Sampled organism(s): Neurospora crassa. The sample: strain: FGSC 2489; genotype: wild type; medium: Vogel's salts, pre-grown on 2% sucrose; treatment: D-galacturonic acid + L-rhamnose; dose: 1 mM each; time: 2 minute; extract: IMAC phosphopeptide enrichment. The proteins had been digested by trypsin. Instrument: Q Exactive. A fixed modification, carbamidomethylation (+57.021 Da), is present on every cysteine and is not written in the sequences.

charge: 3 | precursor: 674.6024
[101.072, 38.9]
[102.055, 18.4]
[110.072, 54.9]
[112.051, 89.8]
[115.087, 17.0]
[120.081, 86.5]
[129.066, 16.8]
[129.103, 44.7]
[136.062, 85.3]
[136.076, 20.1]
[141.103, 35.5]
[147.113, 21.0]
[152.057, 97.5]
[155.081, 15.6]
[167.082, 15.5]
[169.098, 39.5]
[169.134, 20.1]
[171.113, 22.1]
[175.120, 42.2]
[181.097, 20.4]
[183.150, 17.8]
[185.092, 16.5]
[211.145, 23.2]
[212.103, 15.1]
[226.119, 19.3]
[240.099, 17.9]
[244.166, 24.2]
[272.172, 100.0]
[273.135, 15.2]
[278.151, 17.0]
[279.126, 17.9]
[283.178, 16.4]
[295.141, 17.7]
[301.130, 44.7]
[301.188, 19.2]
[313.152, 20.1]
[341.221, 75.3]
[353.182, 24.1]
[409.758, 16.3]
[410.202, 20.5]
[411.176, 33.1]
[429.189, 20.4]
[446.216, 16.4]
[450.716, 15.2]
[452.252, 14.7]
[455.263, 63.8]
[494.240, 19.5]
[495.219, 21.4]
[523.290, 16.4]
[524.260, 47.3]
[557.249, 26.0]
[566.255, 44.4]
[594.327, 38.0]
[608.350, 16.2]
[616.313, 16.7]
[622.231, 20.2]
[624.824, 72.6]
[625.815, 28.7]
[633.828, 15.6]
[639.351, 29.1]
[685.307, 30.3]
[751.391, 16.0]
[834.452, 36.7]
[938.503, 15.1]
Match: HYQQQFDQNLNS[Phospho]S[Phospho]PR - almost certain, 99%
Calculated monoisotopic mass: 2020.7830 Da
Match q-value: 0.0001
Precursor neutral mass: 2020.785 Da
Residues whose order the peaks leave open: H1-Y2, F6-S13
Annotated peaks:
[101.072, 38.9] [Imm-Q]
[102.055, 18.4] [none]
[110.072, 54.9] [Imm-H]
[112.051, 89.8] [none]
[115.087, 17.0] [none]
[120.081, 86.5] [Imm-F]
[129.066, 16.8] [none]
[129.103, 44.7] [none]
[136.062, 85.3] [none]
[136.076, 20.1] [Imm-Y]
[141.103, 35.5] [none]
[147.113, 21.0] [none]
[152.057, 97.5] [none]
[155.081, 15.6] [none]
[167.082, 15.5] [none]
[169.098, 39.5] [none]
[169.134, 20.1] [none]
[171.113, 22.1] [none]
[175.120, 42.2] [y1]
[181.097, 20.4] [none]
[183.150, 17.8] [none]
[185.092, 16.5] [none]
[211.145, 23.2] [none]
[212.103, 15.1] [none]
[226.119, 19.3] [none]
[240.099, 17.9] [none]
[244.166, 24.2] [none]
[272.172, 100.0] [y2]
[273.135, 15.2] [a2]
[278.151, 17.0] [none]
[279.126, 17.9] [b4^2]
[283.178, 16.4] [none]
[295.141, 17.7] [none]
[301.130, 44.7] [b2]
[301.188, 19.2] [none]
[313.152, 20.1] [none]
[341.221, 75.3] [none]
[353.182, 24.1] [none]
[409.758, 16.3] [none]
[410.202, 20.5] [none]
[411.176, 33.1] [b3-18]
[429.189, 20.4] [b3]
[446.216, 16.4] [none]
[450.716, 15.2] [none]
[452.252, 14.7] [none]
[455.263, 63.8] [none]
[494.240, 19.5] [none]
[495.219, 21.4] [none]
[523.290, 16.4] [none]
[524.260, 47.3] [none]
[557.249, 26.0] [b4]
[566.255, 44.4] [none]
[594.327, 38.0] [none]
[608.350, 16.2] [none]
[616.313, 16.7] [none]
[622.231, 20.2] [y5-98]
[624.824, 72.6] [none]
[625.815, 28.7] [none]
[633.828, 15.6] [none]
[639.351, 29.1] [none]
[685.307, 30.3] [b5]
[751.391, 16.0] [none]
[834.452, 36.7] [none]
[938.503, 15.1] [none]